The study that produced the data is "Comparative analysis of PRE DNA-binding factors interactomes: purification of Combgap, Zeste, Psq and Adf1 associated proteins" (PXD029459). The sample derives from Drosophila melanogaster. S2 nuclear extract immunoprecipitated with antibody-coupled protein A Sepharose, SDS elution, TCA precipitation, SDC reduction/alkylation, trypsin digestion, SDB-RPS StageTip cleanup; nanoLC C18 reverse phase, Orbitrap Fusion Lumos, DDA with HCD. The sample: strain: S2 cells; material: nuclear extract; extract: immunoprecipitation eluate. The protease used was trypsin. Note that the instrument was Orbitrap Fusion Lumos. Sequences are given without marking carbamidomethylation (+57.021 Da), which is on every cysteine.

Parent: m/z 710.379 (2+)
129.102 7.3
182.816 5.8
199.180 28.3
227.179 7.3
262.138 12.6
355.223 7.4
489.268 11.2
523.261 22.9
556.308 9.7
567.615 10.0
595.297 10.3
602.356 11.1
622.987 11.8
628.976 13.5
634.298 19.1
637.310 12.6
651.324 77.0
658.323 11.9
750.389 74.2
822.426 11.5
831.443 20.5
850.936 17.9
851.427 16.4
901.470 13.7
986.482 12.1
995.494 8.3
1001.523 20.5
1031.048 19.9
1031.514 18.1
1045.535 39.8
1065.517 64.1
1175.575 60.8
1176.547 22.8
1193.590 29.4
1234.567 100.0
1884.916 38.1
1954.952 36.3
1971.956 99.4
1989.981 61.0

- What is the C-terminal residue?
  Lysine, K.

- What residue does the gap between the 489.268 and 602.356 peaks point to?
  The gap amounts to 113.088; the matching residue is leucine or isoleucine (L/I) at residue mass 113.084.

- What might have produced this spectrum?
  LLQSM[+15.9949]TQLNLDK
Confidence: 99%

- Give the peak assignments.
  y1-H2O+ = 129.10, a2+ = 199.18, b2+ = 227.18, y2+ = 262.14, y4+ = 489.27, y5+ = 602.36, y7+ = 831.44, y9-CH4SO+ = 1001.52, b9+ = 1045.54, y9+ = 1065.52, y10-H2O+ = 1175.58, y10-NH3+ = 1176.55, y10+ = 1193.59